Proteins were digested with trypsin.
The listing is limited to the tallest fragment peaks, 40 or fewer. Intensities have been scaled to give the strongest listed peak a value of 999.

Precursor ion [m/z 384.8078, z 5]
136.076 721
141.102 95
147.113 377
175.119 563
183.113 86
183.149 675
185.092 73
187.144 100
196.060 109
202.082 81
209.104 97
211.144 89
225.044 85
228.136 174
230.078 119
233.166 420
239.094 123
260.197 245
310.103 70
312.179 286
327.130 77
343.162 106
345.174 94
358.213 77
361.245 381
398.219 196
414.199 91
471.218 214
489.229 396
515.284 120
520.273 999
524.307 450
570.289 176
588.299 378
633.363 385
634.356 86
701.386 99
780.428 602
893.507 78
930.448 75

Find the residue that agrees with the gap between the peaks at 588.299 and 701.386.
The two peaks differ by 113.087; this matches leucine or isoleucine (L/I), residue mass 113.084.

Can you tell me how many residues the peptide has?
A total of 17 residues.

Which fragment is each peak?
y1 +R (175.119), y2 +H (312.179), y4 +HA (520.273), y5 +I (633.363), y6 +F (780.428), y7 +I (893.507), b3 +KSE (345.174), b5 +SG (489.229), b6 +V (588.299), b7 +I (701.386), b9 +ND (930.448), b4-H2O (414.199), b5-H2O (471.218), b6-H2O (570.289), int(PI-CO) (183.149), int(ND-CO) (202.082), int(HA) (209.104), int(PI) (211.144), int(IN) (228.136), int(ND) (230.078), int(NDP) (327.130), int(IND) (343.162), int(PIF) (358.213), int(FIH) (398.219)

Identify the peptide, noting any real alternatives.
1) KSESGVINDPIFIHAHR (prob. 0.99)

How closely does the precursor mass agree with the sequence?
+0.7 ppm, based on a calculated m/z of 384.8075.

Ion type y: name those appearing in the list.
y1, y2, y4, y5, y6 and y7.

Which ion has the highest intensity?
The ion at m/z 520.273 is y4, corresponding to the last 4 residues (HAHR), charge 1+.

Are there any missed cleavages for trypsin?
The peptide has 1, after K1.